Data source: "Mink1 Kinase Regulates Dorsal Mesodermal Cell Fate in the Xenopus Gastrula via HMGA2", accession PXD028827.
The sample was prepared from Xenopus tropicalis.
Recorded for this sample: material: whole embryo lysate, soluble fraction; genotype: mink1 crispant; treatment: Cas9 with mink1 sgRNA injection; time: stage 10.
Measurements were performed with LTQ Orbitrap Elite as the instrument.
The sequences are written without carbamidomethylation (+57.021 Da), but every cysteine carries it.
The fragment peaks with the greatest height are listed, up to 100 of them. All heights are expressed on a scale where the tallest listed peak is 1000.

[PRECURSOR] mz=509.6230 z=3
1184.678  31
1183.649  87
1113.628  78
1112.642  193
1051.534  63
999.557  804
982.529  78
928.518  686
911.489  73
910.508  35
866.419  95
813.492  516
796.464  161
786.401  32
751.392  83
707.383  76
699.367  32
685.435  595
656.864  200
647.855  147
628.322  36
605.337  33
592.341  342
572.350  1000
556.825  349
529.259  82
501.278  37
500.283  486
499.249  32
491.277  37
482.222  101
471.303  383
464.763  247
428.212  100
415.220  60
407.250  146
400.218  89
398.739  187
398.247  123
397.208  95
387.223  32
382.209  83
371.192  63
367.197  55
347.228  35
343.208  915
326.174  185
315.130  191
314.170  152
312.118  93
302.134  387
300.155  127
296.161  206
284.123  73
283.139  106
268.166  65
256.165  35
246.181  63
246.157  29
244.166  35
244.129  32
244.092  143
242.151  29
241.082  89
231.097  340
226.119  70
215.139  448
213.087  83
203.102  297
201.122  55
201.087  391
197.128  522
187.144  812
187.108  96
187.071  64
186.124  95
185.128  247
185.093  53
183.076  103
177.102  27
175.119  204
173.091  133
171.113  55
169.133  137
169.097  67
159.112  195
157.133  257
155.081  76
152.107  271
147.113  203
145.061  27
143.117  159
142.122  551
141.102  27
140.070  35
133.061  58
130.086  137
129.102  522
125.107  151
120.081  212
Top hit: LTQ[Deamidated]ALADQLTKPAR [99%]
Precursor mass error: +0.5 ppm | Share of listed intensity explained: 73%
Fragment matches: 141.102 -> int PA-CO, 157.133 -> int AL-CO, 169.097 -> int PA, 173.091 -> int Q[Deamidated]A-CO, 175.119 -> y1, 185.128 -> int AL, 187.071 -> int AD, 187.144 -> a2, 197.128 -> b2-H2O, 201.087 -> int Q[Deamidated]A, 203.102 -> int TQ[Deamidated]-CO, 213.087 -> int TQ[Deamidated]-H2O, 215.139 -> b2, 231.097 -> int TQ[Deamidated], 242.151 -> int QL, 244.092 -> int DQ, 246.157 -> y2, 256.165 -> int ALA, 284.123 -> int TQ[Deamidated]A-H2O, 300.155 -> int LAD, 302.134 -> int TQ[Deamidated]A, 314.170 -> int Q[Deamidated]AL, 315.130 -> int ADQ, 326.174 -> b3-H2O, 343.208 -> y3, 371.192 -> int ALAD, 387.223 -> a4, 397.208 -> b4-H2O, 398.247 -> y7-H2O^2, 398.739 -> y7-NH3^2, 407.250 -> y7^2, 415.220 -> b4, 428.212 -> int LADQ, 464.763 -> y8^2, 471.303 -> y4, 491.277 -> y9-H2O^2, 500.283 -> y9^2, 556.825 -> y10^2, 572.350 -> y5, 592.341 -> y11^2, 647.855 -> y12-H2O^2, 656.864 -> y12^2, 685.435 -> y6, 707.383 -> y13^2, 796.464 -> y7-NH3, 813.492 -> y7, 910.508 -> y8-H2O, 911.489 -> y8-NH3, 928.518 -> y8, 982.529 -> y9-NH3, 999.557 -> y9, 1112.642 -> y10, 1113.628 -> y10 M+1